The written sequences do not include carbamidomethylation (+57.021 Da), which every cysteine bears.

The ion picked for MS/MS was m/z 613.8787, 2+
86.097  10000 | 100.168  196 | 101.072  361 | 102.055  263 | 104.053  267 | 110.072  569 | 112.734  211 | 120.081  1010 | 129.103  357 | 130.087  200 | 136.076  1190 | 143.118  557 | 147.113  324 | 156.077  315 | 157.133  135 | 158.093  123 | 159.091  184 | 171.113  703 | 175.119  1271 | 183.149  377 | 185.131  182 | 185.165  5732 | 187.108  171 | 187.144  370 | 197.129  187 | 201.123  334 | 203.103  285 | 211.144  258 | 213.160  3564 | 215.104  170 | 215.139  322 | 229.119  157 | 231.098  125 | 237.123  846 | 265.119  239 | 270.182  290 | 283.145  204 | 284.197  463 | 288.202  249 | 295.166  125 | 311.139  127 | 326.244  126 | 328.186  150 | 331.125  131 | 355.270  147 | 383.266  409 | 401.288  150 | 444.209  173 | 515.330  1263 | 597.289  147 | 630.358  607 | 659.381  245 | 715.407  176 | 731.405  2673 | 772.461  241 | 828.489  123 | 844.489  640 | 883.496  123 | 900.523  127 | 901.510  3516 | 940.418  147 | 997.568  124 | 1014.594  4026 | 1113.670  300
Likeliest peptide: IVLGITDNLIR
Probability: 0.99
Modifications: none | Chemical formula: C55H99N15O16 | Monoisotopic mass: 1225.7394 Da | Mass error: +2.8 ppm | Bonds covered: 10 of 10 | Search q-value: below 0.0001 | Measured neutral mass: 1225.743 Da
Peak annotations: y1+ = 175.12 | y2+ = 288.20 | y3+ = 401.29 | y4+ = 515.33 | y5+ = 630.36 | y6+ = 731.41 | y7+ = 844.49 | y8+ = 901.51 | y9+ = 1014.59 | y10+ = 1113.67 | b2+ = 213.16 | b3+ = 326.24 | b4+ = 383.27 | y1-NH3+ = 158.09 | y8-H2O+ = 883.50 | y9-NH3+ = 997.57 | a2+ = 185.17 | a4+ = 355.27 | internal LG-CO = 143.12 | internal LG = 171.11 | internal IT-CO = 187.14 | internal IT-H2O = 197.13 | internal IT = 215.14 | internal VLG = 270.18 | internal LGI = 284.20 | internal TDN = 331.13 | internal ITDN = 444.21 | L/I immonium = 86.10

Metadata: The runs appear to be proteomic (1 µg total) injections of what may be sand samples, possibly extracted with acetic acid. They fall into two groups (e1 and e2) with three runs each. The enzyme used for digestion was trypsin. Precursor fragmentation: HCD.